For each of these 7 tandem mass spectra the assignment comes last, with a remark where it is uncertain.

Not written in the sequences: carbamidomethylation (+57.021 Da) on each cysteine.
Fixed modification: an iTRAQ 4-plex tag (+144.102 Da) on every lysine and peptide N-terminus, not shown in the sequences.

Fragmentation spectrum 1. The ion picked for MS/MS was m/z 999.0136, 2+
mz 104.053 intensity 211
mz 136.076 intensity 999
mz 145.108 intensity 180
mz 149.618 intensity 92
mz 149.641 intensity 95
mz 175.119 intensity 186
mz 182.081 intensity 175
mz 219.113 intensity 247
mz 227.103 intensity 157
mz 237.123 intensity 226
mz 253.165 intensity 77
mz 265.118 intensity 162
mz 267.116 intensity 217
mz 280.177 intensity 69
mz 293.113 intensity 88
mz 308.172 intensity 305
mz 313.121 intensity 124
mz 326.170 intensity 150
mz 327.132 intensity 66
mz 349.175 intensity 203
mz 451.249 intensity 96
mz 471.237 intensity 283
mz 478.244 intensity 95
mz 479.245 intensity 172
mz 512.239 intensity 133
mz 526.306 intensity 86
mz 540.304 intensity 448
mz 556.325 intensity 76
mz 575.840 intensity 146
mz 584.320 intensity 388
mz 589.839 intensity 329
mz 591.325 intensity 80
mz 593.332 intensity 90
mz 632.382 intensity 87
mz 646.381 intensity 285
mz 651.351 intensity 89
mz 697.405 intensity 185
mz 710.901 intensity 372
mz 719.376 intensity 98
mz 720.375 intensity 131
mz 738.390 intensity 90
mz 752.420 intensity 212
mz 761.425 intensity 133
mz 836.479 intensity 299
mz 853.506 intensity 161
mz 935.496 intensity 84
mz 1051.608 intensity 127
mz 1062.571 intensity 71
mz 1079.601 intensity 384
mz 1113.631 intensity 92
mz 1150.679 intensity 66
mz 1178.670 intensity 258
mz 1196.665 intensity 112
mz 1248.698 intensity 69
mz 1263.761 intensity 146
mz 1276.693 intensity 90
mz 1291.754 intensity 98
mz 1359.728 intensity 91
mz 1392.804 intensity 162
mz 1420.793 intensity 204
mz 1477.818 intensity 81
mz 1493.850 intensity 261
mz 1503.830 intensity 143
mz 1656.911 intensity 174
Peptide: YYILRPEVIETYMY, firm
Neutral mass: 1996.013 Da
Fragment matches:
  104.053 Imm-M
  136.076 Imm-Y
  145.108 intact tag
  182.081 y1
  227.103 int. PE
  237.123 int. TY-CO
  265.118 int. TY
  280.177 a1
  308.172 b1
  313.121 y2
  326.170 int. PEV
  471.237 b2
  540.304 b7^2
  556.325 a3
  584.320 b3
  589.839 b8^2
  646.381 b9^2
  697.405 b4
  710.901 b10^2
  752.420 b11-H2O^2
  761.425 b11^2
  836.479 b5-NH3
  853.506 b5
  1051.608 a7
  1062.571 b7-NH3
  1079.601 b7
  1150.679 a8
  1178.670 b8
  1263.761 a9
  1291.754 b9
  1392.804 a10
  1420.793 b10
  1503.830 b11-H2O

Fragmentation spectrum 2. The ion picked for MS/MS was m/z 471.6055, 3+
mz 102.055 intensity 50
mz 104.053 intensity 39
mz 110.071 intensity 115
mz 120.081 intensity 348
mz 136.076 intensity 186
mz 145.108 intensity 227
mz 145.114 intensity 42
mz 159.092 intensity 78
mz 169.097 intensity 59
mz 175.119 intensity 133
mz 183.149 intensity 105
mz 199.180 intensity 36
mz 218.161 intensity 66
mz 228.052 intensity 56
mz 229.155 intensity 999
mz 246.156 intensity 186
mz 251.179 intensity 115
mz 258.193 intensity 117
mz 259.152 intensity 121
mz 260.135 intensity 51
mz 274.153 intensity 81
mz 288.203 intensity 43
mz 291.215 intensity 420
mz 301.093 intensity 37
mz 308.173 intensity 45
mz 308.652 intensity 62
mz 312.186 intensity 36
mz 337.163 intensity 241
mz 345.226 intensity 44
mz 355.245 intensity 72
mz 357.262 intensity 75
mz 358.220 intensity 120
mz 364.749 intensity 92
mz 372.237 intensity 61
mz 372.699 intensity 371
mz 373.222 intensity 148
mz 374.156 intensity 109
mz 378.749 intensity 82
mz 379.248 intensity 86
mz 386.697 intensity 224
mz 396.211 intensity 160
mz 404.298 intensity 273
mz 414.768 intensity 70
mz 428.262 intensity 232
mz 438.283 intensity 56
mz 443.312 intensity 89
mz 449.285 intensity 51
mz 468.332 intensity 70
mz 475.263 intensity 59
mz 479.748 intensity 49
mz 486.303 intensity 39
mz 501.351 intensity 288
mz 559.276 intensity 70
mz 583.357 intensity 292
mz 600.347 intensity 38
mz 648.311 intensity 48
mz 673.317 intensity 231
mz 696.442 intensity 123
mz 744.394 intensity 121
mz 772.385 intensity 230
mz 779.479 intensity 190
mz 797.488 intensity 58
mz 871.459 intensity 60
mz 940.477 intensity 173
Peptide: NHYGGVVSLIPI, firm
Protein: Sperm acrosome-associated protein 9 (Spaca9, Q7TPM5); Protein's organism: Mus musculus; Neutral mass: 1411.795 Da
Fragment matches:
  110.071 Imm-H
  136.076 Imm-Y
  145.108 intact tag
  229.155 y2
  259.152 b1
  308.652 b4^2
  337.163 b5^2
  386.697 b6^2
  396.211 b2
  479.748 b8^2
  559.276 b3
  673.317 b5
  744.394 a6
  772.385 b6
  871.459 b7
  940.477 b8-H2O

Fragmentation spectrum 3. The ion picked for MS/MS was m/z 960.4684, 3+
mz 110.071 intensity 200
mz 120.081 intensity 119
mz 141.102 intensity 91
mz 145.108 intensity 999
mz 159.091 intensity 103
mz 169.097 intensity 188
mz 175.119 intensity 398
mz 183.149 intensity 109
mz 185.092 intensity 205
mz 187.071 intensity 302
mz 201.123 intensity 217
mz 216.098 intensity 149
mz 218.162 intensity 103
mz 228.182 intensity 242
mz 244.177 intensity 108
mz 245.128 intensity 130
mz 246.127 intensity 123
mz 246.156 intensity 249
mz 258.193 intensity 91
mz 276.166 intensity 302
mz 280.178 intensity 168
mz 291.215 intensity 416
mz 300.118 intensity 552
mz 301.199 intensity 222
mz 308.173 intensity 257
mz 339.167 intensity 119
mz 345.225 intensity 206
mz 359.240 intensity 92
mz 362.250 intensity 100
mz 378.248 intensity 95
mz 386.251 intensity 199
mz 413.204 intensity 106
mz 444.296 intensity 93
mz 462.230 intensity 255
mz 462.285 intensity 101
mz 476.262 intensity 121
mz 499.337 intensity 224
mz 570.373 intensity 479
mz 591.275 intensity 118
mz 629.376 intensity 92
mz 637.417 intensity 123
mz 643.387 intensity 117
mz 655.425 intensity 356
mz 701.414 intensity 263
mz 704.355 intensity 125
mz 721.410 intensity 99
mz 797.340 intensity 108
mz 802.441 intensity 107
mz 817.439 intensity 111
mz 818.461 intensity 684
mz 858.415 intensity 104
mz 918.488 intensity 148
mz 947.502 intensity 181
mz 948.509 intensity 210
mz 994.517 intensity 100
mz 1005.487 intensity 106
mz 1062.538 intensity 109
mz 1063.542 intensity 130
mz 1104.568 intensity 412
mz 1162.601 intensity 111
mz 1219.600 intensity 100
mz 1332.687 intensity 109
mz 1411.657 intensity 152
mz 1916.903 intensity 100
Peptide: IQPEDMFVCDINEQDISGPPASK at M+1, fair
Neutral mass: 2878.383 Da (M+1 peak)
Fragment matches:
  120.081 Imm-F
  145.108 intact tag
  258.193 b1
  291.215 y1
  378.248 y2
  386.251 b2
  643.387 y5
  858.415 b6
  1005.487 b7
  1104.568 b8

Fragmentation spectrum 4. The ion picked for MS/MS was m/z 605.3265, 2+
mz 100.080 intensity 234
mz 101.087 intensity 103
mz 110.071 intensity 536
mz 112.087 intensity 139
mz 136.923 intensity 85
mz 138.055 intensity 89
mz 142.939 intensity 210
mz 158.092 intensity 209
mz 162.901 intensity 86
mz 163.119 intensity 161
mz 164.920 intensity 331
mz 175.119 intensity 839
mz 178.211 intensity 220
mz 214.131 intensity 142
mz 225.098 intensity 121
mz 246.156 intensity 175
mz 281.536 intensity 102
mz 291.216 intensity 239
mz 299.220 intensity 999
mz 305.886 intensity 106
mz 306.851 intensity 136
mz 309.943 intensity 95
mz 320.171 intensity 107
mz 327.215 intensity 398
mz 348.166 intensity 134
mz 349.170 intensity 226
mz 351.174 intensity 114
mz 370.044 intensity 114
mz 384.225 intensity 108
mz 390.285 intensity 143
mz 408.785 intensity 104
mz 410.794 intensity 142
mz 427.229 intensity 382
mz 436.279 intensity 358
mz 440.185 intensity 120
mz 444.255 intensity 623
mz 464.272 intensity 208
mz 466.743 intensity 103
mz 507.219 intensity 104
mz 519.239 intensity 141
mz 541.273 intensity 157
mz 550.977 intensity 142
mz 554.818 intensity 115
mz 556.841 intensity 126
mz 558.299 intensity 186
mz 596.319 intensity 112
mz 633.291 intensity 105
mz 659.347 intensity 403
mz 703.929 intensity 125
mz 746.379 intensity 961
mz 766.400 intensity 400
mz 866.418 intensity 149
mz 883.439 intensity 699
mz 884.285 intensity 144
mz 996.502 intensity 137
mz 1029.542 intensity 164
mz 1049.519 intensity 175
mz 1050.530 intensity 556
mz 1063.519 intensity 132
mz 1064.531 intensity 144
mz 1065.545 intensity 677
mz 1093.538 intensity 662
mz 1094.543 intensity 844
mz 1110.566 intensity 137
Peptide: S(-h2o)LHSTNPTAR, good
Neutral mass: 1208.638 Da
Fragment matches:
  110.071 Imm-H
  112.087 Imm-R-NH3
  158.092 y1-NH3
  175.119 y1
  214.131 b1
  225.098 int. HS
  246.156 y2
  299.220 a2
  327.215 b2
  427.229 y4-NH3
  436.279 a3
  444.255 y4
  464.272 b3
  541.273 y5-NH3
  558.299 y5
  596.319 precursor-H2O^2
  659.347 y6
  746.379 y7
  766.400 b6
  866.418 y8-NH3
  883.439 y8

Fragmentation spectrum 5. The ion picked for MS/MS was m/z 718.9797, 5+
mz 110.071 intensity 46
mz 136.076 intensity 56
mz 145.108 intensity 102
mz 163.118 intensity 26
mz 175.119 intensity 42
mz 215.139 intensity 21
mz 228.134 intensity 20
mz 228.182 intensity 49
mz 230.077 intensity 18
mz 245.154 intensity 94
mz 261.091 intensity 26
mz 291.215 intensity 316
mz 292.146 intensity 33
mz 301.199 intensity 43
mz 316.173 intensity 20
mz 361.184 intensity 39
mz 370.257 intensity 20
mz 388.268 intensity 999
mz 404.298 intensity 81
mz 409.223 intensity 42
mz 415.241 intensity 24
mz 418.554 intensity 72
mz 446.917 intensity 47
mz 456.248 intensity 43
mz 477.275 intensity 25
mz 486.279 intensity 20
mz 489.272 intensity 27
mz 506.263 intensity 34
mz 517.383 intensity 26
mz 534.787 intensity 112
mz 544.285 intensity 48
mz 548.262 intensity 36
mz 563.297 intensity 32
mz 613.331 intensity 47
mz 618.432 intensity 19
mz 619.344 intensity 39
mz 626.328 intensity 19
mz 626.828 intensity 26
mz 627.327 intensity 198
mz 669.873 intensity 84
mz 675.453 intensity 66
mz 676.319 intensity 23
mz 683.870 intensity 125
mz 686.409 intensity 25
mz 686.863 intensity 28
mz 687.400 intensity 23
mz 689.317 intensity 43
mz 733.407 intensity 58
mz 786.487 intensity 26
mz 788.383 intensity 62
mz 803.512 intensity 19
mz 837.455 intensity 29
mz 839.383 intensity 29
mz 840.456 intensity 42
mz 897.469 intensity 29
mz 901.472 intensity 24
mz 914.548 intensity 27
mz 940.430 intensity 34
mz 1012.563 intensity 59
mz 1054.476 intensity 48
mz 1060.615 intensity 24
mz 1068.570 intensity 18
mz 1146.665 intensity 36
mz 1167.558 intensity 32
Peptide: GNVEHKN(deam)GQLVVDNLEINTYQCKDPK at M+1, good
Protein: Glyceraldehyde-3-phosphate dehydrogenase, testis-specific (Gapdhs, Q64467); Protein's organism: Mus musculus; Neutral mass: 3589.862 Da (M+1 peak)
Fragment matches:
  110.071 Imm-H
  136.076 Imm-Y
  145.108 intact tag
  228.134 int. NL
  230.077 int. DN
  291.215 y1
  316.173 b2
  370.257 y2-H2O
  388.268 y2
  415.241 b3
  418.554 b9^3
  456.248 b10^3
  477.275 b6^2
  489.272 b11^3
  534.787 b7^2
  544.285 b4
  548.262 int. CKD
  563.297 b8^2
  627.327 b9^2
  676.319 int. QCKD
  683.870 b10^2
  733.407 b11^2
  840.456 b13^2
  897.469 b14^2
  1068.570 b7

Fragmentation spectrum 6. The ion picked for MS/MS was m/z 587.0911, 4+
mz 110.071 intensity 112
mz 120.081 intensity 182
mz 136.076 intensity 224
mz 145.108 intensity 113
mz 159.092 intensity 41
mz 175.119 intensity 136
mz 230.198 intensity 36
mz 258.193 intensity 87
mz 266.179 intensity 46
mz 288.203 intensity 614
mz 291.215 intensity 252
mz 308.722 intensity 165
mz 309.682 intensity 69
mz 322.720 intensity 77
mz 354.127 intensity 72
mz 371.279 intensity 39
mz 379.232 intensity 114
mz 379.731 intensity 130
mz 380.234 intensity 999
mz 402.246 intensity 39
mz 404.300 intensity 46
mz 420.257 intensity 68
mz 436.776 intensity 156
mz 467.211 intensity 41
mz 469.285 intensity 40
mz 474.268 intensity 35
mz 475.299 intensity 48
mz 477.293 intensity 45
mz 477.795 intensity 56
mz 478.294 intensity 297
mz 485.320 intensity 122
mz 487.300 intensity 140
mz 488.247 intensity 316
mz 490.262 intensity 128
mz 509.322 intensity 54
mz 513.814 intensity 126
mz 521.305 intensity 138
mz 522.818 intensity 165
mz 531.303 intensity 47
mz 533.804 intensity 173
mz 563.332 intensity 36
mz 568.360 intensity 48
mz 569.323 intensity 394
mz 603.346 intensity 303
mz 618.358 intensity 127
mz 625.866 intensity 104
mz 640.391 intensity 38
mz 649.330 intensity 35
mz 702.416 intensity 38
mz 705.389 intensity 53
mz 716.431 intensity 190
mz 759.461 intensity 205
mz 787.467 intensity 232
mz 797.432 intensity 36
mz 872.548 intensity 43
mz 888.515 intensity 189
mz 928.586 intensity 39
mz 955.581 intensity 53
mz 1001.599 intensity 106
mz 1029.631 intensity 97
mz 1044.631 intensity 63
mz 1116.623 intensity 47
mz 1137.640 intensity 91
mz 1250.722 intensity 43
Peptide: REPIPSLEAIYLLSPTEK at M+1, firm
Protein: Syntaxin-binding protein 2 (Stxbp2, Q64324); Protein's organism: Mus musculus; Neutral mass: 2344.335 Da (M+1 peak)
Fragment matches:
  136.076 Imm-Y
  145.108 intact tag
  291.215 y1
  309.682 y4^2
  402.246 y2-H2O
  420.257 y2
  469.285 b7^2
  521.305 y3
  533.804 b8^2
  569.323 b9^2
  618.358 y4
  625.866 b10^2
  640.391 b4
  705.389 y5
  1137.640 b9
  1250.722 b10

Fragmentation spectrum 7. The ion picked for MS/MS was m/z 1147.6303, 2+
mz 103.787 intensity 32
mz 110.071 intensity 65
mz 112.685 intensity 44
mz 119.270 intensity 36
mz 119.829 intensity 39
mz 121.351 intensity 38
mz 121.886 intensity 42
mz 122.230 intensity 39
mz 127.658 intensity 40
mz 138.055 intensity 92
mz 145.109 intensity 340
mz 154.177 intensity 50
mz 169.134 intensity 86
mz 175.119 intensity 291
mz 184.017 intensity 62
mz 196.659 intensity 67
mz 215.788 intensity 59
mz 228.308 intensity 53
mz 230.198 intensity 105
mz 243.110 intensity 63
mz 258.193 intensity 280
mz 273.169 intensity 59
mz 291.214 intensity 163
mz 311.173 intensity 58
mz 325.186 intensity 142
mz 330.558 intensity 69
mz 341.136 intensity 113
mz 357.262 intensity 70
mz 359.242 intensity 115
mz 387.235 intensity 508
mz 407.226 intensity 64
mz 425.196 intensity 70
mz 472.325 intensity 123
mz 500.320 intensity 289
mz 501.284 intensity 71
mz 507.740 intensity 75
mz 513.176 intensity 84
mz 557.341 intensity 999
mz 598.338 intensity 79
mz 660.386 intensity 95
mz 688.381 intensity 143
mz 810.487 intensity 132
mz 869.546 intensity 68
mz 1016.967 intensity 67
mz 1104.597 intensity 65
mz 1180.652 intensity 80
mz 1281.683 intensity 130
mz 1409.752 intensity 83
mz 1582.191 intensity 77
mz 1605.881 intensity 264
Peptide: LELGMPVQTQNQIVYFIR at M+1, firm
Protein: Dynein axonemal heavy chain 2 (Dnah2, P0C6F1); Protein's organism: Mus musculus; Neutral mass: 2293.246 Da (M+1 peak)
Fragment matches:
  145.109 intact tag
  175.119 y1
  230.198 a1
  243.110 int. QN
  258.193 b1
  325.186 int. PVQ
  359.242 a2
  387.235 b2
  472.325 a3
  500.320 b3
  557.341 b4
  598.338 y4
  660.386 a5
  688.381 b5
  810.487 y6
  1180.652 y9
  1281.683 y10
  1409.752 y11
  1605.881 y13

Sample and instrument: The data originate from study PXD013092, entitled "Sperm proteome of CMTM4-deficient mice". Organism(s): Mus musculus. Experimental condition: material: sperm; itraq mix: Cmtm4 knockout and wild type. Enzymatic digestion was performed using trypsin. Tandem mass spectra were obtained on Q Exactive.